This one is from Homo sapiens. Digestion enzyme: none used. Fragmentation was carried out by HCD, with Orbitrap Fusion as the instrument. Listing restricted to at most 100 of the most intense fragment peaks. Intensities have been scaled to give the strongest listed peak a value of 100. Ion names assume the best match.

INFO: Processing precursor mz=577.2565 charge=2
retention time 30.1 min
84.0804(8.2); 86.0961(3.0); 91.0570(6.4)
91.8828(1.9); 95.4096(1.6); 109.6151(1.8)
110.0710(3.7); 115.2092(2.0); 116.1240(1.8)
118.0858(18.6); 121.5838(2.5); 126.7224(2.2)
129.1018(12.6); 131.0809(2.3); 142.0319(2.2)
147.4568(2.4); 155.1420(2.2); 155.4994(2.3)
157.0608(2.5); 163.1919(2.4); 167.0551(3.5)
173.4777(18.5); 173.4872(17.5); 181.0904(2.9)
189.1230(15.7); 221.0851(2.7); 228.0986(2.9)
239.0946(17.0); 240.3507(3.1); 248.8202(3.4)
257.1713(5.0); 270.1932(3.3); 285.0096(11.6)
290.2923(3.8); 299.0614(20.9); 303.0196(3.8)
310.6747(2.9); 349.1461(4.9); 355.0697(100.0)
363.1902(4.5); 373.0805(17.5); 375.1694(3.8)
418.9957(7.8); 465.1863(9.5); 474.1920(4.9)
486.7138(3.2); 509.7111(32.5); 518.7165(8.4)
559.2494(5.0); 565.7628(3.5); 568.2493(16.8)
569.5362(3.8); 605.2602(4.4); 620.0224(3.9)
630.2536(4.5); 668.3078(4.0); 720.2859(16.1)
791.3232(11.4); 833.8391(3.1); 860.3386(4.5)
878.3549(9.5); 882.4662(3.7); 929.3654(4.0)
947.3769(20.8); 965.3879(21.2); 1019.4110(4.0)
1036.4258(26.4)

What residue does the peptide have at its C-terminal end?
Valine, V.

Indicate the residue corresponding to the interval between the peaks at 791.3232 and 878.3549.
The match is serine (S): gap 87.0317, residue mass 87.0320.

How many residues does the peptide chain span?
11 amino acid residues.

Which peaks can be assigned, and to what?
imm. K-17 84.0804
y1 118.0858
y2 189.1230
y4 363.1902
b3 375.1694
b9-18(2+) 474.1920
b10-18(2+) 509.7111
b10(2+) 518.7165
precursor-18(2+) 568.2493
b5 605.2602
b6 720.2859
b7 791.3232
b8-18 860.3386
b8 878.3549
b9-18 947.3769
b9 965.3879
b10 1036.4258

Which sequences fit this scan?
KMDETDASSAV
Reliability: secure, 99%